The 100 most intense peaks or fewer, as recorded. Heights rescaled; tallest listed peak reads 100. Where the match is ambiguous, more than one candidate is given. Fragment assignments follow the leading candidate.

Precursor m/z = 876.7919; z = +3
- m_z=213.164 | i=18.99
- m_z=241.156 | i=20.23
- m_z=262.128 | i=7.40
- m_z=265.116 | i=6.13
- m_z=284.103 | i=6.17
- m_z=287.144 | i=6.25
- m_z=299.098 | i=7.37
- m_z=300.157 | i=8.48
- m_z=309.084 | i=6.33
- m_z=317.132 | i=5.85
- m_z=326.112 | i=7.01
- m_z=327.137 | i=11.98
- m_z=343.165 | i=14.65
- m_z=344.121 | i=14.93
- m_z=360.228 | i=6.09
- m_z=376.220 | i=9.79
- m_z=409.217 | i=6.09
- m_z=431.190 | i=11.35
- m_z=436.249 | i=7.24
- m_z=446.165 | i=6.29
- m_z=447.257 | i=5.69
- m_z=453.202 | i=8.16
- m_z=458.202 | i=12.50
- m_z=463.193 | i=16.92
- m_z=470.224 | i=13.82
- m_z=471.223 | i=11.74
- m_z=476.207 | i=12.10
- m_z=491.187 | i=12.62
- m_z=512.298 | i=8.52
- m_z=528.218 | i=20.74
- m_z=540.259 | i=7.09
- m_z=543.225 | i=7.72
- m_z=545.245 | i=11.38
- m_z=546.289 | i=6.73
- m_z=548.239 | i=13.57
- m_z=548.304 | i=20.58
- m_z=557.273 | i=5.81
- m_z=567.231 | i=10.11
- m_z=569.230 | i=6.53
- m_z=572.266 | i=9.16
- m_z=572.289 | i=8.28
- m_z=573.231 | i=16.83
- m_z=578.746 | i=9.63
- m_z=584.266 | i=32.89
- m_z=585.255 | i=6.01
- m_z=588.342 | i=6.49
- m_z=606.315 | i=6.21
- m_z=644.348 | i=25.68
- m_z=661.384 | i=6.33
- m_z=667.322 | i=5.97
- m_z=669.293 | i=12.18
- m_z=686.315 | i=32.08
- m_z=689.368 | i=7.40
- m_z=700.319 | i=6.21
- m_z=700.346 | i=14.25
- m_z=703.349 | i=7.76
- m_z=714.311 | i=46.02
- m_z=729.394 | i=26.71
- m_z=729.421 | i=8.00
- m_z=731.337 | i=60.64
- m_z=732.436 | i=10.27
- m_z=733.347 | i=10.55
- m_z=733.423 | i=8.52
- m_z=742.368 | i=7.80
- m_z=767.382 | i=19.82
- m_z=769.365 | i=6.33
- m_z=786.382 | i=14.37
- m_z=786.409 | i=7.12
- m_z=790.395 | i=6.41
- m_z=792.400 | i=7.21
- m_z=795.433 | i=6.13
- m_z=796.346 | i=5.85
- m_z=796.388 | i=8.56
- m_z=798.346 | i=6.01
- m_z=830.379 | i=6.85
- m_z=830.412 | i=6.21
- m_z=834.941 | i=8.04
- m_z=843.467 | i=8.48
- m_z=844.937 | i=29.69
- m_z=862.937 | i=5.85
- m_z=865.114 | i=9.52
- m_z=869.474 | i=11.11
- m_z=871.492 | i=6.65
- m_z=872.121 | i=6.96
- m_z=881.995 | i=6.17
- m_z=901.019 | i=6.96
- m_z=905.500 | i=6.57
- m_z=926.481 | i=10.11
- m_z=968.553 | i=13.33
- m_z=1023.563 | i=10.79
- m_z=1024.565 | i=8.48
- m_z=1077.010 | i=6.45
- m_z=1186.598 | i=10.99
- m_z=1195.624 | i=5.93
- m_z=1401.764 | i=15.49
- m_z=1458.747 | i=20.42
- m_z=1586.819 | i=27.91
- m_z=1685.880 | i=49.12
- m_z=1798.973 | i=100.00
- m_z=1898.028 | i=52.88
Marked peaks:
m/z 213.164: a(2)
m/z 241.156: b(2)
m/z 300.157: int. EGL
m/z 344.121: int. NDN
m/z 360.228: int. FVI
m/z 376.220: y(3)
m/z 409.217: int. TVHA
m/z 447.257: y(4)
m/z 453.202: b(4)-NH3
m/z 470.224: b(4)
m/z 491.187: int. NDNF
m/z 548.304: y(5)
m/z 567.231: b(5)-NH3
m/z 584.266: b(5)
m/z 644.348: y(12)^2
m/z 661.384: y(6)
m/z 714.311: b(6)-NH3
m/z 729.394: y(14)^2
m/z 731.337: b(6)
m/z 732.436: y(7)
m/z 830.412: b(7)
m/z 834.941: y(16)-NH3^2
m/z 869.474: y(8)
m/z 968.553: y(9)
m/z 1586.819: y(15)
m/z 1685.880: y(16)
m/z 1798.973: y(17)
m/z 1898.028: y(18)
Proposed peptides:
1) [Formyl]-VINDNFVIVEGLMSTVHAITATQK (fairly confident, 85%)
Chemical formula: C116H190N30O37S; Precursor neutral mass: 2627.354 Da; Residues the ladder does not order: V1-I2, N3-D4, G11-L12, M13-T15, T22-K24

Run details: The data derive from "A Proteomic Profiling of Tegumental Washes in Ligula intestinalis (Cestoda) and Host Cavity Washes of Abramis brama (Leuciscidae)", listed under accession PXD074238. The sample: extract: PBS wash with protease inhibitors. Cleavage enzyme: trypsin. Source instrument: timsTOF Pro.